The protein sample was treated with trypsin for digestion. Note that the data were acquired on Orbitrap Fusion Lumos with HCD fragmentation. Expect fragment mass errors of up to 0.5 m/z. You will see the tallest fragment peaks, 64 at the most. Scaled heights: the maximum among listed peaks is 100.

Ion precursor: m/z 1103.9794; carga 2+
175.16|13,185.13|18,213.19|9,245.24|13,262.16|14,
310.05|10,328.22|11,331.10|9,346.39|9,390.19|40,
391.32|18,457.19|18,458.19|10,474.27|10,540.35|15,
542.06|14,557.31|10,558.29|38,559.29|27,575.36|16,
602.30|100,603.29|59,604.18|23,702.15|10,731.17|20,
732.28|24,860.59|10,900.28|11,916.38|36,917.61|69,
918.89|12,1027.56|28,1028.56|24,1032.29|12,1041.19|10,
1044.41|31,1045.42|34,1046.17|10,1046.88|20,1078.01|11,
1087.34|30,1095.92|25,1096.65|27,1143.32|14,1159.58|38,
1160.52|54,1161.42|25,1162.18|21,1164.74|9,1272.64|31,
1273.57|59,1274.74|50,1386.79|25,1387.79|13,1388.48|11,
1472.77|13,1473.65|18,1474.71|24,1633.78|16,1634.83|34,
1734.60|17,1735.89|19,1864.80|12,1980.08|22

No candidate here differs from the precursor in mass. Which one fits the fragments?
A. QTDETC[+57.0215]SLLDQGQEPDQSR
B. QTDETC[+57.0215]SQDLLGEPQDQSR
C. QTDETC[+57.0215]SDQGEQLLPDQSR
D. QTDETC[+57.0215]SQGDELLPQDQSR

Option A. Count the b and y ions that match: 12 for A, 7 for B, 7 for C and 6 for D.

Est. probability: 99%
Matched peaks: 175.16 = y1; 213.19 = b2-NH3; 262.16 = y2; 328.22 = b3-NH3; 390.19 = y3; 457.19 = b4-NH3; 474.27 = b4; 557.31 = b5-H2O; 558.29 = b5-NH3; 575.36 = b5; 602.30 = y5; 916.38 = y8; 1044.41 = y9; 1095.92 = precursor-NH3++; 1159.58 = y10; 1272.64 = y11; 1273.57 = b11-H2O; 1274.74 = b11-H2O isotope; 1472.77 = y13